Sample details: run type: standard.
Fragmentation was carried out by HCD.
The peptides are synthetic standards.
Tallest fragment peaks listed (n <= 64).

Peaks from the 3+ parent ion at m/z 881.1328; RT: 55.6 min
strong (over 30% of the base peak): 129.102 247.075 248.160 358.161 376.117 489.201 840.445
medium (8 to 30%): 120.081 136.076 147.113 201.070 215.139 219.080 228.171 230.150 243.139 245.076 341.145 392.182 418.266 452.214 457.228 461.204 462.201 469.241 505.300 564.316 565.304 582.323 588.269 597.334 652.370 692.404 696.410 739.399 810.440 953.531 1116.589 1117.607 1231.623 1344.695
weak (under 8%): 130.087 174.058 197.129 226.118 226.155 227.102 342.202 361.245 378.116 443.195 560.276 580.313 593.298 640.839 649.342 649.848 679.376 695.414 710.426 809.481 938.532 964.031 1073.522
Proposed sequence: MDELVKPENKILDYLTSFSGITK
Match probability: 99%
Modifications: none
Calculated mass: 2640.3721 Da
Precursor error: +1.7 ppm
Explained intensity: 79%
Backbone bonds with an ion: 16 of 22
Interpreted peaks:
m/z 376.117: b3
m/z 247.075: b2
m/z 129.102: y1-H2O
m/z 489.201: b4
m/z 248.160: y2
m/z 840.445: y8
m/z 358.161: internal DEL
m/z 469.241: internal KPEN
m/z 245.076: internal DE
m/z 505.300: y5
m/z 739.399: y7
m/z 418.266: y4
m/z 136.076: imm Y
m/z 1231.623: y11
m/z 1344.695: y12
m/z 953.531: y9
m/z 652.370: y6
m/z 582.323: internal PENKI
m/z 219.080: a2
m/z 147.113: y1
m/z 1116.589: y10
m/z 588.269: b5
m/z 461.204: a4
m/z 120.081: imm F
m/z 457.228: internal DELV
m/z 215.139: internal LT
m/z 341.145: internal PEN
m/z 392.182: internal LDY
m/z 230.150: y2-H2O
m/z 228.171: internal VK
m/z 560.276: a5
m/z 227.102: internal PE
m/z 130.087: y1-NH3
m/z 342.202: internal ELV
m/z 649.848: b11 2+ isotope
m/z 649.342: b11 2+
m/z 197.129: internal LT-H2O
m/z 361.245: y3
m/z 226.155: internal KP